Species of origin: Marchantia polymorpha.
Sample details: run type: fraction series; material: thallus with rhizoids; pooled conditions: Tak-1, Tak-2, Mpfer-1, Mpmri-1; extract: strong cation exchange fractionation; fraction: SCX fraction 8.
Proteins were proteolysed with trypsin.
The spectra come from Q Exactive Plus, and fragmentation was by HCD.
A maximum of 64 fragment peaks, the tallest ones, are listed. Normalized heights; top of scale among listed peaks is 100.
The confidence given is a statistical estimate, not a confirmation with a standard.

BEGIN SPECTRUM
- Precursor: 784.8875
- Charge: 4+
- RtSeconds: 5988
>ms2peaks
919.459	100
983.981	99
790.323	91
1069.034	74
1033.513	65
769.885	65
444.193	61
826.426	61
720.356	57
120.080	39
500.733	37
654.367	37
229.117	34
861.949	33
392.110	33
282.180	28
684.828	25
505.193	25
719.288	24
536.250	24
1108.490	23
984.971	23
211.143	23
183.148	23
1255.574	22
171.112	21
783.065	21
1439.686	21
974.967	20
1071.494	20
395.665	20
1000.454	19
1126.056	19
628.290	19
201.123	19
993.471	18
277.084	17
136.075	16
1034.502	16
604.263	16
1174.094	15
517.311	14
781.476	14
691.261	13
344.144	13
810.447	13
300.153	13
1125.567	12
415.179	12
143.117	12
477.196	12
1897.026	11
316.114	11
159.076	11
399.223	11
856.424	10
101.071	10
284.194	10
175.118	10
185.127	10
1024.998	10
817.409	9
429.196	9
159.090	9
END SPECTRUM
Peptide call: M(ox)EDLVDAPLAVEDALVALFDHSDHTLQR (0.99)
Formula: C136H214N36O47S; Theoretical neutral mass: 3135.5183 Da; Precursor mass error: +0.8 ppm; Bond coverage: 23 of 27; From protein: Uncharacterized protein (AXG93_399s1250, A0A176WL04); Organism: Marchantia polymorpha; Order taken from the database: M1-E2, S22-D23, T25-Q27
Annotated peaks: 175.118 y(1), 517.311 y(4), 654.367 y(5), 856.424 y(7), 993.471 y(8), 1108.490 y(9), 1255.574 y(10), 628.290 y(10)²⁺, 684.828 y(11)²⁺, 1439.686 y(12), 720.356 y(12)²⁺, 769.885 y(13)²⁺, 826.426 y(14)²⁺, 861.949 y(15)²⁺, 919.459 y(16)²⁺, 983.981 y(17)²⁺, 1033.513 y(18)²⁺, 1069.034 y(19)²⁺, 1125.567 y(20)²⁺, 1174.094 y(21)²⁺, 783.065 y(21)³⁺, 277.084 b(2), 392.110 b(3), 505.193 b(4), 604.263 b(5), 719.288 b(6), 790.323 b(7), 1000.454 b(9), 1071.494 b(10), 817.409 y(14)-H2O²⁺, 974.967 y(17)-H2O²⁺, 1024.998 y(18)-NH3²⁺, 477.196 a(4), 143.117 AV-CO internal, 171.112 AV internal, 183.148 PL-CO internal, 185.127 LA internal, 201.123 DL-CO internal, 211.143 PL internal, 229.117 DL internal, 282.180 APL internal, 284.194 LAV internal, 300.153 AVE internal, 316.114 EDA internal, 344.144 VED internal, 399.223 LVDA internal, 415.179 AVED internal, 429.196 EDAL internal, 101.071 immonium Q, 120.080 immonium F